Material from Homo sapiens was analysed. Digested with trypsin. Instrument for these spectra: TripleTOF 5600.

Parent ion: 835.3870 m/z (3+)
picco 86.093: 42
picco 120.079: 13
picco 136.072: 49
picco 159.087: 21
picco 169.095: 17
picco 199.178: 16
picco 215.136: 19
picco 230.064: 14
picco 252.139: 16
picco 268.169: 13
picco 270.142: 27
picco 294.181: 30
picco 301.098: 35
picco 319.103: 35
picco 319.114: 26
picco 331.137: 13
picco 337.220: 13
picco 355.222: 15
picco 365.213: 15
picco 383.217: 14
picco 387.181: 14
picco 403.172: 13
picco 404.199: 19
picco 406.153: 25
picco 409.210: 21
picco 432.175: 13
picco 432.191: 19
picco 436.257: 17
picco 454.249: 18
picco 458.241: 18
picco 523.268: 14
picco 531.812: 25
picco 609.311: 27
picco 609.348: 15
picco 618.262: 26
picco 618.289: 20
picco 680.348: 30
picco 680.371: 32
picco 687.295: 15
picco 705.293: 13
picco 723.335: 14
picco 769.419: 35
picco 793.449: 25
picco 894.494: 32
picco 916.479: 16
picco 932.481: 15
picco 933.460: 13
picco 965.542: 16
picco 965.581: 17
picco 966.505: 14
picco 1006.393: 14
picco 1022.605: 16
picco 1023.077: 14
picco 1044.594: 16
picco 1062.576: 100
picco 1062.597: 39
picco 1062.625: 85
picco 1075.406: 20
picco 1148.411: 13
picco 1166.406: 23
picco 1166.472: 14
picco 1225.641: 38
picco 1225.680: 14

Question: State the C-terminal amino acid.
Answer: Lysine (K)

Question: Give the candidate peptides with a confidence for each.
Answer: C[+57.0215]SAIWSEDGC[+57.0215]IYPATIASIDFK
Reliability: almost certain, 99%

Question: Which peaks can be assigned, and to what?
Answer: immonium F at 120.079, b(2)-H2O at 230.064, PAT internal at 270.142, y(2) at 294.181, b(3)-H2O at 301.098, b(3) at 319.103, y(3) at 409.210, b(4) at 432.191, SAIW internal at 458.241, b(5) at 618.262, y(6) at 680.371, b(6)-H2O at 687.295, b(6) at 705.293, y(7) at 793.449, y(8) at 894.494, y(9) at 965.542, b(9) at 1006.393, y(10) at 1062.576, b(10)-H2O at 1148.411, b(10) at 1166.406, y(11) at 1225.641

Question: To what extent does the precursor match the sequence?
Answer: Calculated m/z 835.3873 implies an error of -0.3 ppm.